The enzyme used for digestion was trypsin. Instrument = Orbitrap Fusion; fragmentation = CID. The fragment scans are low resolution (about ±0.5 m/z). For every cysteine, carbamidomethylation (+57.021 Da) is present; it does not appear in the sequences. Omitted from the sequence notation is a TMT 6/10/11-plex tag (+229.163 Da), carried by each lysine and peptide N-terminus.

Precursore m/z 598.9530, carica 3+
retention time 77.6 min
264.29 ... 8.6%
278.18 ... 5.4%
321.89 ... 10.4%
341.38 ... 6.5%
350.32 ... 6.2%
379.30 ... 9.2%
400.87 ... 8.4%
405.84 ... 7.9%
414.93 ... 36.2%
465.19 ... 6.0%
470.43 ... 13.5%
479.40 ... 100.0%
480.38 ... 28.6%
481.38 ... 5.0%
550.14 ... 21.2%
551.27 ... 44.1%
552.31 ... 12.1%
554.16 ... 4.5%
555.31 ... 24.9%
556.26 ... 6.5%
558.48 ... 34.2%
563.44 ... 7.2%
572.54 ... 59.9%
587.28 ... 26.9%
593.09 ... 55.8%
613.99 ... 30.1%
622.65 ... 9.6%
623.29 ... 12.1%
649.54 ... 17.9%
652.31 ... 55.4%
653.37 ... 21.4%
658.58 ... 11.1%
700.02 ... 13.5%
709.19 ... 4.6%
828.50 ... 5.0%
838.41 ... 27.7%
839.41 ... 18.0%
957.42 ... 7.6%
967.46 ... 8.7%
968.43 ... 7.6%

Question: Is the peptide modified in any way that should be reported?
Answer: No modification to report.

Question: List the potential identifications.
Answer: MGHSGEEWTATFGR, probability 99%

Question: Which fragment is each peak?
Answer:
b3^2: 278.18
b4^2: 321.89
b5^2: 350.32
y3: 379.30
b6^2: 414.93
b7-H2O^2: 470.43
b7^2: 479.40
y5: 551.27
y5 iso1: 552.31
b3: 555.31
b3 iso1: 556.26
b8-H2O^2: 563.44
b8^2: 572.54
prec-H2O^3: 593.09
b9-H2O^2: 613.99
b9^2: 622.65
b10-H2O^2: 649.54
y6: 652.31
y6 iso1: 653.37
b10^2: 658.58
b11-H2O^2: 700.02
b6: 828.50
y7: 838.41
y7 iso1: 839.41
b7: 957.42
y8: 967.46